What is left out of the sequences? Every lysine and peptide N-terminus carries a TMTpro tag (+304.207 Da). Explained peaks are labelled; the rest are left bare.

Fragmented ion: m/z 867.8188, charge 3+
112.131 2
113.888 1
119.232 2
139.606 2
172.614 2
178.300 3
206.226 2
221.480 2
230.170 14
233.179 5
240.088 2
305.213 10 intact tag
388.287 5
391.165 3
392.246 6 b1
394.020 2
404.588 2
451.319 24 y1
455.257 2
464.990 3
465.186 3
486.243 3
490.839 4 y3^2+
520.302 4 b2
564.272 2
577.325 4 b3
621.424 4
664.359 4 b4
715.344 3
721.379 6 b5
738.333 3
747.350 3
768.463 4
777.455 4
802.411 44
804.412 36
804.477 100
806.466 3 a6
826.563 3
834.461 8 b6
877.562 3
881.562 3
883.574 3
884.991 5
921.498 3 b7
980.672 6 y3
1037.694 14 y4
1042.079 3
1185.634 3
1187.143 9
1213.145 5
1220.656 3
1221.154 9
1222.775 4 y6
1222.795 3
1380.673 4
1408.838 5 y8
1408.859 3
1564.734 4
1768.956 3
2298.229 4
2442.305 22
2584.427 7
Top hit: SQGSGLSSGGAGEGQGPKK - 0.99
Monoisotopic mass: 2600.4340 Da | Share of listed intensity explained: 23% | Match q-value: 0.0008 | Source protein: Bifunctional glutamate/proline--tRNA ligase (Eprs1, Q8CGC7) | Order not fixed by the main ion series: S8-A11, G12-E13, G14-Q15, P17-K18

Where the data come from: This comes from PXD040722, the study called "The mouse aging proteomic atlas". The sample under study is from Mus musculus. Experimental condition: strain: C57BL/6J; genotype: wild type; mixed in run: ages 6, 15, 24 and 30 months. The protease here was trypsin. Data acquired on Orbitrap Fusion Lumos.